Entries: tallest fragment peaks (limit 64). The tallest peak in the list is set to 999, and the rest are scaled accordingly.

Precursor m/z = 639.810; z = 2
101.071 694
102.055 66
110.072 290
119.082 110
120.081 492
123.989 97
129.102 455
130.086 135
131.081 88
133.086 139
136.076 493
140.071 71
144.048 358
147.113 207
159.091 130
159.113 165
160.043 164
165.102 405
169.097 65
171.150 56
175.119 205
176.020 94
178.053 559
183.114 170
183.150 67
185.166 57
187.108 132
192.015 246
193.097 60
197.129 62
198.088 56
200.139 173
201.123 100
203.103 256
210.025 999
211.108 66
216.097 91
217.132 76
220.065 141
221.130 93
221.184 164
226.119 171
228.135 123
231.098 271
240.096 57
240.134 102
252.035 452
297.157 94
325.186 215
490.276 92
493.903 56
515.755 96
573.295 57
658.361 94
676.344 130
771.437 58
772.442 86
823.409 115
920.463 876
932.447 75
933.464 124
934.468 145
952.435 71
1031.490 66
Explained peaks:
| m/z | ion |
|---|---|
| 175.12 | y1+ |
| 490.28 | y4+ |
| 676.34 | y6+ |
| 823.41 | y7+ |
| 920.46 | y8+ |
| 231.10 | b2+ |
| 1031.49 | y9-NH3+ |
| 515.76 | y9-H2O++ |
| 203.10 | a2+ |
| 101.07 | imm(Q) |
| 102.06 | imm(E) |
| 120.08 | imm(F) |
Assignment: TEQPFGEMALR
Probability correct: 0.99
Elemental formula: C55H87N15O18S
Intensity explained: 28%
Cleavages seen: 6 of 10
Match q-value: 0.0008
Neutral mass: 1277.605 Da
Order taken from the database: T1-E2, G6-E7, M8-L10

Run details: Enzyme used for proteolysis: trypsin. Source instrument: Orbitrap Fusion. Fragments with a clear isotope pattern were recalculated as singly charged ions.